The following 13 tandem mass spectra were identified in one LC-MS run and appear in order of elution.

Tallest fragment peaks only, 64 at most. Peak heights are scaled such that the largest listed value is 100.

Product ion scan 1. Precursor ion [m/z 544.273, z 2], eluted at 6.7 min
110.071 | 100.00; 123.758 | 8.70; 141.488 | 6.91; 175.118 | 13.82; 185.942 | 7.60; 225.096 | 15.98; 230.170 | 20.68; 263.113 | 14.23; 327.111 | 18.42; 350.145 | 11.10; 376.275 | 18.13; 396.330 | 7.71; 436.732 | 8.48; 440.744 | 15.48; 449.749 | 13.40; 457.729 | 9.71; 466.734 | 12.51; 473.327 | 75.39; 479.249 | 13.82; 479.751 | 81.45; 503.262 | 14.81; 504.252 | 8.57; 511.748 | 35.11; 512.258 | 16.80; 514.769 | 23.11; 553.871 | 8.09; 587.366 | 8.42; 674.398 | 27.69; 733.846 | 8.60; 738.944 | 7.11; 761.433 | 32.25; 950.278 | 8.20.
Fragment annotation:
y1 +K[TMT6plex]	376.275
y2 +P	473.327
y3 +N	587.366
y4 +S	674.398
y5 +S	761.433
y6^2 +H	449.749
b2 +[Acetyl]-M[Oxidation]H	327.111
y6-H2O^2	440.744
b2-CH4SO	263.113
b3-CH4SO	350.145
internal-HS	225.096
Imm-H	110.071
cleaved tag	230.170
Likeliest peptide: [Acetyl]-M[Oxidation]HSSNPK[TMT6plex], confident

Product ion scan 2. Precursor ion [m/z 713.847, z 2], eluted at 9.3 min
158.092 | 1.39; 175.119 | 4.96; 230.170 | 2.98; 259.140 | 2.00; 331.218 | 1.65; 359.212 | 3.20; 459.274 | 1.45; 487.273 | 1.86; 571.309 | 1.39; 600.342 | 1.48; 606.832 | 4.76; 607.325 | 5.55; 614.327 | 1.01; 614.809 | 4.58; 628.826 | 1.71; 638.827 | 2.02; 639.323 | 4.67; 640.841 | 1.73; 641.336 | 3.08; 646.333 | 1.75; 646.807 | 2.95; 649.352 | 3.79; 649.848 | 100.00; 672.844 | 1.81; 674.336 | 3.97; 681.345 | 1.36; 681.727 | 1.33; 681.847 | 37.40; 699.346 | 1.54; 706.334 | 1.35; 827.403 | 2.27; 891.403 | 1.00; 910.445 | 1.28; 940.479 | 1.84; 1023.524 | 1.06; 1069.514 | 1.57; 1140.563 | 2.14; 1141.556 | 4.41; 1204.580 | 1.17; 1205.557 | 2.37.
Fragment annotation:
y1 +R	175.119
b1 +[TMT6plex]-E	359.212
b2 +Q	487.273
b5 +M[Oxidation]EQ	891.403
y1-NH3	158.092
y2-NH3	259.140
y5-CH4SO	600.342
y5-H2O	646.333
b4-CH4SO	699.346
a1	331.218
a2	459.274
parent-CH4SO^2	681.847
cleaved tag	230.170
Likeliest peptide: [TMT6plex]-EQM[Oxidation]EQM[Oxidation]LTR, fairly confident

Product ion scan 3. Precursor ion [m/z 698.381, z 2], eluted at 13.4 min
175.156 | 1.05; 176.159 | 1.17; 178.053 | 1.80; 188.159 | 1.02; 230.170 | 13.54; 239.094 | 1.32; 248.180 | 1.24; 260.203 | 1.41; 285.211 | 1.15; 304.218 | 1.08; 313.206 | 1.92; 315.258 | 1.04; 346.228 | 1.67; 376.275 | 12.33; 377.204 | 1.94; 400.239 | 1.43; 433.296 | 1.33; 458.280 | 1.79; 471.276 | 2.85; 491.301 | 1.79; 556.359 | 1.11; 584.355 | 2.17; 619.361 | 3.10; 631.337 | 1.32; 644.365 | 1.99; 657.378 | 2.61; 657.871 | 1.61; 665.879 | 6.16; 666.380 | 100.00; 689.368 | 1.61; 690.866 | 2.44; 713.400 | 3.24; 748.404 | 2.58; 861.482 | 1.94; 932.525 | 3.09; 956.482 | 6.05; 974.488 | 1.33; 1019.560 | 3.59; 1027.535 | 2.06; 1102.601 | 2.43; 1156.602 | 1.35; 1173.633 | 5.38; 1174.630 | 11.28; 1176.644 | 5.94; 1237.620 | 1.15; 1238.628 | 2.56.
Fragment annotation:
y1 +K[TMT6plex]	376.275
y2 +D	491.301
y3 +Q	619.361
y4 +E	748.404
y5 +L	861.482
y6 +A	932.525
y7 +S	1019.560
b1 +[TMT6plex]-M[Oxidation]	377.204
b2-CH4SO	400.239
b3-CH4SO	471.276
b5-CH4SO	713.400
b7-CH4SO	956.482
parent-CH4SO^2	666.380
parent-H2O^2	689.368
cleaved tag	230.170
Likeliest peptide: [TMT6plex]-M[Oxidation]SALEQDK[TMT6plex], fairly confident

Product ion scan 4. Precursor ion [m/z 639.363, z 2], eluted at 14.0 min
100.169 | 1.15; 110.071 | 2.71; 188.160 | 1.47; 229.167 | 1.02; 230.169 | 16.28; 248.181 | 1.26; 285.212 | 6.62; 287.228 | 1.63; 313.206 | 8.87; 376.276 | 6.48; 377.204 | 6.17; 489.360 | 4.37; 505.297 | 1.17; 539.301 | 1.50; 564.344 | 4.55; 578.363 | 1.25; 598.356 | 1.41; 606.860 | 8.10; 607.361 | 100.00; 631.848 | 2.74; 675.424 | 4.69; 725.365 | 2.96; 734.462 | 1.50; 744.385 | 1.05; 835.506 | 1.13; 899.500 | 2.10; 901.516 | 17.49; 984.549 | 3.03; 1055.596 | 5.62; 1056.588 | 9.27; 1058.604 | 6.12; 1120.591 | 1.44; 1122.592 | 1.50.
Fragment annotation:
y1 +K[TMT6plex]	376.276
y2 +I	489.360
y4 +GE	675.424
y6 +PE	901.516
b1 +[TMT6plex]-M[Oxidation]	377.204
b3-CH4SO	539.301
b5-CH4SO	725.365
parent-CH4SO^2	607.361
cleaved tag	230.169
Likeliest peptide: [TMT6plex]-M[Oxidation]PEGEIK[TMT6plex], confident

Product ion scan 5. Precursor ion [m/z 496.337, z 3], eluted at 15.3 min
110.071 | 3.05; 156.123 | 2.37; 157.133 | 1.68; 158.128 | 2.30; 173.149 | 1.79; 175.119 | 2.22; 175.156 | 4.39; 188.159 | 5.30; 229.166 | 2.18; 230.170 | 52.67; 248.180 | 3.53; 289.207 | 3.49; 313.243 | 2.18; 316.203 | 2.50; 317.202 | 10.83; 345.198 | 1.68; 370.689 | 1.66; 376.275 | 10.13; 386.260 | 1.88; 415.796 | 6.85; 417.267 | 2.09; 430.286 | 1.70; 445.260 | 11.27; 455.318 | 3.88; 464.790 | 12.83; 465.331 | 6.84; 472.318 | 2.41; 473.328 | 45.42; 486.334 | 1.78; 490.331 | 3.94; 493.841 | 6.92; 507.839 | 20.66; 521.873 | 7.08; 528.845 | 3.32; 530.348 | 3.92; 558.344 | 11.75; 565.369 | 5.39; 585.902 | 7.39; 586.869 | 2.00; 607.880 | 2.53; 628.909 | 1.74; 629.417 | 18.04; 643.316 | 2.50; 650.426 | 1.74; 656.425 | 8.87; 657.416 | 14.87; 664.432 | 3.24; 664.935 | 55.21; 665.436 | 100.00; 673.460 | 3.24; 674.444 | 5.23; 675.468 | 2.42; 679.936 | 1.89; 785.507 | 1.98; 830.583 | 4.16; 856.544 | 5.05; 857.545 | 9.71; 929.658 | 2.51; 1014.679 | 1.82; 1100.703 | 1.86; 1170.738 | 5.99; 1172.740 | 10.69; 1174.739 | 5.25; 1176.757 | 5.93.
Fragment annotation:
y1 +K[TMT6plex]	376.275
y2 +P	473.328
y3 +K[TMT6plex]	830.583
y3^2	415.796
y4 +V	929.658
y4^2	465.331
y5^2 +L	521.873
y6^2 +Q	585.902
b1 +[TMT6plex]-S	317.202
b2 +Q	445.260
b3 +L	558.344
b4 +V	657.416
b5 +K[TMT6plex]	1014.679
b5^2	507.839
y2-H2O	455.318
a1	289.207
a2	417.267
a3	530.348
a4	629.417
parent-H2O^3	490.331
cleaved tag	230.170
Likeliest peptide: [TMT6plex]-SQLVK[TMT6plex]PK[TMT6plex], confident

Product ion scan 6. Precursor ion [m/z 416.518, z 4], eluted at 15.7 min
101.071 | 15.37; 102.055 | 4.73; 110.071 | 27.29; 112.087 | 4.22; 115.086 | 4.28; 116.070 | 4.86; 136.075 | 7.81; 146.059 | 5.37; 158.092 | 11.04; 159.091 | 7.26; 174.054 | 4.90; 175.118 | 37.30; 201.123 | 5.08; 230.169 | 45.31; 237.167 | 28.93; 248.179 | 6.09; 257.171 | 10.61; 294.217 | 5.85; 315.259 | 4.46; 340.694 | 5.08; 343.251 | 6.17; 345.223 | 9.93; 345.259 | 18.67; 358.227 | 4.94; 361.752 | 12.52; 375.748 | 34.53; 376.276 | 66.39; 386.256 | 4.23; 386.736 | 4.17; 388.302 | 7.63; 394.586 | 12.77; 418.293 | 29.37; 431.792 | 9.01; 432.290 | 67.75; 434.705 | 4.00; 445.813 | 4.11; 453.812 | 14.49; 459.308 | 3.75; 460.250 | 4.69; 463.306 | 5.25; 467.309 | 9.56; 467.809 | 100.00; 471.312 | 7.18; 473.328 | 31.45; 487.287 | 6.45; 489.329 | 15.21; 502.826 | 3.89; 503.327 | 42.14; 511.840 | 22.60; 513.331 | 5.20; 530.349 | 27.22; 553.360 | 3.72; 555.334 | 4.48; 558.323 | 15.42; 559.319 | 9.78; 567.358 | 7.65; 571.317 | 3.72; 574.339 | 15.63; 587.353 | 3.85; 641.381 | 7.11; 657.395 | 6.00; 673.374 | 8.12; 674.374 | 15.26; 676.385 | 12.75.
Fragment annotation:
y1 +K[TMT6plex]	376.276
y2 +P	473.328
y2^2	237.167
y3 +G	530.349
b1^2 +[TMT6plex]-K[TMT6plex]	294.217
b2^2 +Y	375.748
b3^2 +I	432.290
b4^2 +A	467.809
b5^2 +A	503.327
b6^2 +Q	567.358
y4-NH3	641.381
b7-NH3^2	587.353
Imm-Q	101.071
Imm-Y	136.075
cleaved tag	230.169
Likeliest peptide: [TMT6plex]-K[TMT6plex]YIAAQGPK[TMT6plex], confident

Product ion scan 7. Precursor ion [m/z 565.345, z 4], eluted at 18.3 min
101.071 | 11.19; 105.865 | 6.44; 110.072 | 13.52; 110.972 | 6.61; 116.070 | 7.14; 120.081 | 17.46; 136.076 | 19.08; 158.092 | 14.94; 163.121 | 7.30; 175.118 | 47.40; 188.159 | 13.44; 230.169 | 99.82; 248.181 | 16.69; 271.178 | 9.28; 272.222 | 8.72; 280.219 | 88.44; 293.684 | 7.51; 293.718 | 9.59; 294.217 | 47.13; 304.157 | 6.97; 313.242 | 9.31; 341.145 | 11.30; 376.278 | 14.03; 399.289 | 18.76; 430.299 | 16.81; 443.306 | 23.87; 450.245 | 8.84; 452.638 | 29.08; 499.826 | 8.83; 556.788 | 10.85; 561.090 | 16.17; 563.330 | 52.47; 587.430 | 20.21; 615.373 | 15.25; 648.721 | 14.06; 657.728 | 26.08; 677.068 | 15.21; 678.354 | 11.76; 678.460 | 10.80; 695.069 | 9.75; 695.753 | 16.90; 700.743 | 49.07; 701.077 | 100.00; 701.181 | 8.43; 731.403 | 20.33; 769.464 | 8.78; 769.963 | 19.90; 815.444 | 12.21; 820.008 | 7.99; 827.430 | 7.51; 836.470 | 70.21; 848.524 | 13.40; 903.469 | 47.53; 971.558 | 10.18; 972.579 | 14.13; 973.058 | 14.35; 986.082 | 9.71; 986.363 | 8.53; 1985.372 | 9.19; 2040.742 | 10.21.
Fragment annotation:
y1 +R	175.118
y4 +FQI	563.330
y5 +D	678.354
y7 +PQ	903.469
y10^2 +SNK[TMT6plex]	731.403
y12^2 +PL	836.470
b1 +[TMT6plex]-K[TMT6plex]	587.430
b1^2	294.217
b3^2 +PL	399.289
b5^2 +SN	499.826
b6^2 +K[TMT6plex]	678.460
b6^3	452.638
b9^2 +PQD	848.524
b11^2 +FQ	986.082
b11^3	657.728
y1-NH3	158.092
y2-NH3	271.178
parent-NH3^4	561.090
internal-PQD	341.145
Imm-Q	101.071
Imm-F	120.081
cleaved tag	230.169
Likeliest peptide: [TMT6plex]-K[TMT6plex]PLSNK[TMT6plex]PQDFQIR, confident

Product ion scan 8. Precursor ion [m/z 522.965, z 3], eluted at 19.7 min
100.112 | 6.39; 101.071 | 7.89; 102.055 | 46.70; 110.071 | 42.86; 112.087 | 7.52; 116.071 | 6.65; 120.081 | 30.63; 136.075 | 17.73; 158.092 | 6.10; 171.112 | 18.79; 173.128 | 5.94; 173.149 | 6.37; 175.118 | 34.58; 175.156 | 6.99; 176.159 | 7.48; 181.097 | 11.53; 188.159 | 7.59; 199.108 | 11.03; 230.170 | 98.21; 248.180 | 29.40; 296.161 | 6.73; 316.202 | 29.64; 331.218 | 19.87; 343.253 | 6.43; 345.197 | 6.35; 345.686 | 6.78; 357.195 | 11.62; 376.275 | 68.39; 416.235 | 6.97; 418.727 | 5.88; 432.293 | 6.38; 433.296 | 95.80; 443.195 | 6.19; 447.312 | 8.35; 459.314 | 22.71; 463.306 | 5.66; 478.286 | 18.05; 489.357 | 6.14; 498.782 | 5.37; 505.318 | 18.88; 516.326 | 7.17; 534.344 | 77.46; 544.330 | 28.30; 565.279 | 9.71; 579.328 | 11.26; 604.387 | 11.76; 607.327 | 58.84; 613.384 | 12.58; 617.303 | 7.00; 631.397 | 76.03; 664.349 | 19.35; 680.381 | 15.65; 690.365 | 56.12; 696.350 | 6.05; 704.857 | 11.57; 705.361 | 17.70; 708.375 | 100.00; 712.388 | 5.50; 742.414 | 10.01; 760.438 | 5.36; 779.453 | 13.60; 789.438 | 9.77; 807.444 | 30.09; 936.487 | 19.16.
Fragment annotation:
y1 +K[TMT6plex]	376.275
y2 +G	433.296
y3 +T	534.344
y4 +P	631.397
y4^2	316.202
y5 +E	760.438
b1 +[TMT6plex]-T	331.218
b2 +F	478.286
b3 +E	607.327
b4 +T	708.375
b5 +V	807.444
b6 +E	936.487
y4-H2O	613.384
b4-H2O	690.365
b5-H2O	789.438
a3	579.328
a4	680.381
a5	779.453
internal-PT-CO	171.112
internal-PT-H2O	181.097
internal-PT	199.108
Imm-E	102.055
Imm-F	120.081
cleaved tag	230.170
Likeliest peptide: [TMT6plex]-TFETVEPTGK[TMT6plex], confident

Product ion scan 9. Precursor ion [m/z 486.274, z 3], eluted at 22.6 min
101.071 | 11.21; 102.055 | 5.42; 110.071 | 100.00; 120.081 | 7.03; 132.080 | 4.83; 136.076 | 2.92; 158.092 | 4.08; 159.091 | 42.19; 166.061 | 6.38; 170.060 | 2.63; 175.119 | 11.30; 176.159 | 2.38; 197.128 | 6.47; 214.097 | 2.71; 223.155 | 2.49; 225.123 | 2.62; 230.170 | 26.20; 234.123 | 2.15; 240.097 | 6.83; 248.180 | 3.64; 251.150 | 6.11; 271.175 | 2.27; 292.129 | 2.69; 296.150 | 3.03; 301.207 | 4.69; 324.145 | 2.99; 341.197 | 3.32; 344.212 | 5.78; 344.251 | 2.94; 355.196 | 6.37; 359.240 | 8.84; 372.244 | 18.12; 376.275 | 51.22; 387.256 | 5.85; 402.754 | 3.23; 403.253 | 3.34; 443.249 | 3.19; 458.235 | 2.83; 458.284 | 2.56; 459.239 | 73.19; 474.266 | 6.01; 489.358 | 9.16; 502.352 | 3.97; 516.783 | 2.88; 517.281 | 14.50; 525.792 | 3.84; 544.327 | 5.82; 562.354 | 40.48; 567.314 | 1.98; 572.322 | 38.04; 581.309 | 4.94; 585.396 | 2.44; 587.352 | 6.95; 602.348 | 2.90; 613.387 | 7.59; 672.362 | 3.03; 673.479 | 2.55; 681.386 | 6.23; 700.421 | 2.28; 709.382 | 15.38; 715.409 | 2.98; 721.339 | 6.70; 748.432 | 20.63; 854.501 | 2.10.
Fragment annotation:
y1 +K[TMT6plex]	376.275
y2 +W	562.354
y3 +W	748.432
y4^2 +H	443.249
b1 +[TMT6plex]-N	344.212
b2 +D	459.239
b3 +I	572.322
b4 +H	709.382
b4^2	355.196
a3	544.327
a4	681.386
internal-IH-CO	223.155
internal-IH	251.150
internal-HW-CO	296.150
internal-HW	324.145
Imm-H	110.071
Imm-W	159.091
cleaved tag	230.170
Likeliest peptide: [TMT6plex]-NDIHWWK[TMT6plex], confident

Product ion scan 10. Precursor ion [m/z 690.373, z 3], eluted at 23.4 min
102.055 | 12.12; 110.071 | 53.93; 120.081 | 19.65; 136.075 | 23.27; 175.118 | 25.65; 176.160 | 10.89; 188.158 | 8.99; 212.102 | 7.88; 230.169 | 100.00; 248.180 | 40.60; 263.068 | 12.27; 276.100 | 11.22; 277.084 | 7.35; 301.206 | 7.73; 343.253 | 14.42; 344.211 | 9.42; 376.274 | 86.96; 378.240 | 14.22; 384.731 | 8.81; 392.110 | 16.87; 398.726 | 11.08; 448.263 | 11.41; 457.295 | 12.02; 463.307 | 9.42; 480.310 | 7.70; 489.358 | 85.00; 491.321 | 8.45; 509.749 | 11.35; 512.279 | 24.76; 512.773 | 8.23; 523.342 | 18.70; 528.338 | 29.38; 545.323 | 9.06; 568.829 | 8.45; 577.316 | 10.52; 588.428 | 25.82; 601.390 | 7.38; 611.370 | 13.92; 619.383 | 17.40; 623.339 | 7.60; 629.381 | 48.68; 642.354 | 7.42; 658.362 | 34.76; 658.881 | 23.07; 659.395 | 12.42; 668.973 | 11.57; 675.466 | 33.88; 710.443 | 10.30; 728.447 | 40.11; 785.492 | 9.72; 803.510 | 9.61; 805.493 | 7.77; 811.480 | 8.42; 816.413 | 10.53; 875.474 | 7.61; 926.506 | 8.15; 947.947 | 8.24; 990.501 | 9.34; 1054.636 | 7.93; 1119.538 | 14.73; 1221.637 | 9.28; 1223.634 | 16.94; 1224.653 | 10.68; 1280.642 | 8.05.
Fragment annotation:
y1 +K[TMT6plex]	376.274
y2 +L	489.358
y3 +V	588.428
y4 +S	675.466
y5 +Q	803.510
b1 +[TMT6plex]-N	344.211
b2 +L	457.295
b3 +A	528.338
b4 +T	629.381
b5 +V	728.447
b6 +M[Oxidation]	875.474
b7 +D	990.501
b8 +E	1119.538
b4-H2O	611.370
b5-H2O	710.443
b6-CH4SO	811.480
b7-CH4SO	926.506
internal-M[Oxidation]DE	392.110
Imm-E	102.055
cleaved tag	230.169
Likeliest peptide: [TMT6plex]-NLATVM[Oxidation]DEM[Oxidation]QSVLK[TMT6plex], confident

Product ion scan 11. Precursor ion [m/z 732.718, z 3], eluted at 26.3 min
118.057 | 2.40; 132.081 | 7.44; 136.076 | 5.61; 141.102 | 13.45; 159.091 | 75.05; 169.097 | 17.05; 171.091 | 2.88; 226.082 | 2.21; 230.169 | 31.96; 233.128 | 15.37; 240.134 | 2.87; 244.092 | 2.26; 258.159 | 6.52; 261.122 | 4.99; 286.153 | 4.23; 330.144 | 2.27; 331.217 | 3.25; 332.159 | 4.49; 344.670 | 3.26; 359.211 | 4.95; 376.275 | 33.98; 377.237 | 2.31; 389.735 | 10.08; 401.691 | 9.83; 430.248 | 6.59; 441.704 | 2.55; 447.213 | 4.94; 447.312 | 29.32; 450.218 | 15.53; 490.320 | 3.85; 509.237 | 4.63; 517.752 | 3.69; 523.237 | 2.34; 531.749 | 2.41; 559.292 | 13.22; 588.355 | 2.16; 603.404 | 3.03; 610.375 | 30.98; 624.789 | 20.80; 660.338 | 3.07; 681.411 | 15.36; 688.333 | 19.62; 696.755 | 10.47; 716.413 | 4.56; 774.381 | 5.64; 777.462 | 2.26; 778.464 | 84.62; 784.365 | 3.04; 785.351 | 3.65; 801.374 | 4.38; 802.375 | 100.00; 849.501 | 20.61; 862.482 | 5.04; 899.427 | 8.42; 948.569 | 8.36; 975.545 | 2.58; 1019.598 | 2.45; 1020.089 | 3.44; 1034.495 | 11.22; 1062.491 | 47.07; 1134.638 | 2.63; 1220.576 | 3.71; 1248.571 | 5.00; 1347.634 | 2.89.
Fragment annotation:
y1 +K[TMT6plex]	376.275
y2 +A	447.312
y3 +Y	610.375
y4 +A	681.411
y5 +P	778.464
y5^2	389.735
y6 +A	849.501
y7 +V	948.569
y8 +W	1134.638
b1 +[TMT6plex]-E	359.211
b2 +A	430.248
b3 +E	559.292
b4 +E	688.333
b5 +N	802.375
b6 +P	899.427
b7 +Y	1062.491
b8 +W	1248.571
b9 +V	1347.634
b5-H2O	784.365
b5-NH3	785.351
a1	331.217
a4	660.338
a5	774.381
a7	1034.495
a8	1220.576
internal-AP-CO	141.102
internal-AP	169.097
internal-EN-H2O	226.082
internal-PY-CO	233.128
internal-APA	240.134
internal-EN	244.092
internal-WV-CO	258.159
internal-PY	261.122
internal-WV	286.153
internal-PAY	332.159
Imm-Y	136.076
Imm-W	159.091
cleaved tag	230.169
Likeliest peptide: [TMT6plex]-EAEENPYWVAPAYAK[TMT6plex], confident

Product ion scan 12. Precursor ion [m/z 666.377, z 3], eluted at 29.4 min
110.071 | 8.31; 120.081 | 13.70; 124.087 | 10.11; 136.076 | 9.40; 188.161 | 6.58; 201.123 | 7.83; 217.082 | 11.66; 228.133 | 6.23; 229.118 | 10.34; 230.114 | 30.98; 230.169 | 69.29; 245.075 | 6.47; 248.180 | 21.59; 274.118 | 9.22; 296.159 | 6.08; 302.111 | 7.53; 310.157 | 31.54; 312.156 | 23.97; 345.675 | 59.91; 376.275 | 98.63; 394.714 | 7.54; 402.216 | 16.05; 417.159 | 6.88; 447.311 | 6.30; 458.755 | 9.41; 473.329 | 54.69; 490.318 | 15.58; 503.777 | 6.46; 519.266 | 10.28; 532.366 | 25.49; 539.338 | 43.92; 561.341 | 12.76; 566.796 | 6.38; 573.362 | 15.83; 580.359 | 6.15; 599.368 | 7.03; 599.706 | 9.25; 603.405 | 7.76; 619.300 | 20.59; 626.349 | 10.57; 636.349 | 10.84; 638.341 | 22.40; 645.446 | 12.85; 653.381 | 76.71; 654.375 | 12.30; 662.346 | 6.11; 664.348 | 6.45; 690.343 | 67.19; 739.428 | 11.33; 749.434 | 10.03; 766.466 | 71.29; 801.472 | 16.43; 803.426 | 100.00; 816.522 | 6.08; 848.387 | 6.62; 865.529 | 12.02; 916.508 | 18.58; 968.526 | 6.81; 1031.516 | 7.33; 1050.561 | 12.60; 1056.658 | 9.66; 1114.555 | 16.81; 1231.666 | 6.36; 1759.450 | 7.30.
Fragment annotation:
y1 +K[TMT6plex]	376.275
y2 +Y	539.338
y3 +N	653.381
y4 +I	766.466
y5 +V	865.529
b3 +[TMT6plex]-QM[Oxidation]N	619.300
b4 +A	690.343
b5 +I	803.426
b6 +I	916.508
b9 +DTV	1231.666
y3-NH3	636.349
y4-NH3	749.434
b4-CH4SO	626.349
b5-CH4SO	739.428
a4	662.346
internal-TV	201.123
internal-DT	217.082
internal-IN	228.133
internal-ID	229.118
Imm-Y	136.076
cleaved tag	230.169
Likeliest peptide: [TMT6plex]-QM[Oxidation]NAIIDTVINYK[TMT6plex], confident

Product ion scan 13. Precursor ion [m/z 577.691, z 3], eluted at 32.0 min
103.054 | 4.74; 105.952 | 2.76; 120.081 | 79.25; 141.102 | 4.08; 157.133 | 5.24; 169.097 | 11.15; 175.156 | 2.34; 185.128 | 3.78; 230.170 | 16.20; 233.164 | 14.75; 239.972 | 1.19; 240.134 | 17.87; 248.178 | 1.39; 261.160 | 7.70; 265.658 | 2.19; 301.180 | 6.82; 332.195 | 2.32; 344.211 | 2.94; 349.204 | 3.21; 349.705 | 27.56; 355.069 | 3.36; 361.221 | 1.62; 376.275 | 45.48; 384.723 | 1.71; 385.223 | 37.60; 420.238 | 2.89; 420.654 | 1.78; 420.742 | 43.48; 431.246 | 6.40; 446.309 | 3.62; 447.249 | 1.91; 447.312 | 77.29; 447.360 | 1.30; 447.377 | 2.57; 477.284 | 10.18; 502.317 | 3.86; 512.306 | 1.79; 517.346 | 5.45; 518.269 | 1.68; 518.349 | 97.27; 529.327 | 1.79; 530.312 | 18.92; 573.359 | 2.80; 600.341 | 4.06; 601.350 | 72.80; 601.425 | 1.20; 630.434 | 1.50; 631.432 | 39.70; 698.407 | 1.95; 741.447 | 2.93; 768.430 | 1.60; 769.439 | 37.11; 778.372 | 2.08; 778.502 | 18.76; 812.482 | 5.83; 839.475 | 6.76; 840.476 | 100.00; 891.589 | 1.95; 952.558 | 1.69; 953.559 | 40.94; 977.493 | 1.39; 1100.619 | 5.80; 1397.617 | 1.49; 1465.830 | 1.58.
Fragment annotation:
y1 +K[TMT6plex]	376.275
y2 +A	447.312
y3 +A	518.349
y4 +L	631.432
y5 +F	778.502
y6 +L	891.589
b1 +[TMT6plex]-N	344.211
b2 +S	431.246
b3 +V	530.312
b4 +A	601.350
b5 +P	698.407
b6 +A	769.439
b7 +A	840.476
b8 +L	953.559
b9 +F	1100.619
b3-H2O	512.306
a3	502.317
a4	573.359
a6	741.447
a7	812.482
internal-AP-CO	141.102
internal-AL-CO	157.133
internal-AP	169.097
internal-AL	185.128
internal-LF-CO	233.164
internal-APA	240.134
internal-LF	261.160
internal-ALF	332.195
Imm-F	120.081
cleaved tag	230.170
Likeliest peptide: [TMT6plex]-NSVAPAALFLAAK[TMT6plex], confident

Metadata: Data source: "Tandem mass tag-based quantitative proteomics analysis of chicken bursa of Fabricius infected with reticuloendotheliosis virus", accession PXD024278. Species sampled: Gallus gallus. The sample: strain: specific-pathogen-free chicken; material: bursa of Fabricius; fraction: 8. The proteins had been digested by trypsin. Instrument: Q Exactive Plus; fragmentation: HCD.